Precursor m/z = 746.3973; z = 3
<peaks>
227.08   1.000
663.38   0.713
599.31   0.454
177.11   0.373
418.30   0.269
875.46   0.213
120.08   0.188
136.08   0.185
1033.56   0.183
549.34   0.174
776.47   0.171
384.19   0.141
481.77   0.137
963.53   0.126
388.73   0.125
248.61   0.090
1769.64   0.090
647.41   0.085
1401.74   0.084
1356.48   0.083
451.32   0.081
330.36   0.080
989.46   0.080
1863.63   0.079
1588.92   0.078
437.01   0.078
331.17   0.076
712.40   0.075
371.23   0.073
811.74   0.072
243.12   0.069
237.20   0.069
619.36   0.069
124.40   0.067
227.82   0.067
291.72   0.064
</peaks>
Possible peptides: {"[+304.2071]-IMNLADALDTYIPTPER": "near certain"}
Error: -1.5 ppm
Intensity explained: 44%
Precursor neutral mass: 2236.170 Da
Explained peaks: 136.08 (immonium Y); 243.12 (y4-NH3++); 384.19 (y3-NH3+); 418.30 (b1+); 549.34 (b2+); 599.31 (y5+); 663.38 (b3+); 712.40 (y6+); 776.47 (b4+); 875.46 (y7+); 1033.56 (b7+)

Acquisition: The protease used was trypsin. MS used: Orbitrap Exploris 480. Charge deconvolution was applied to those fragments whose charge was readable.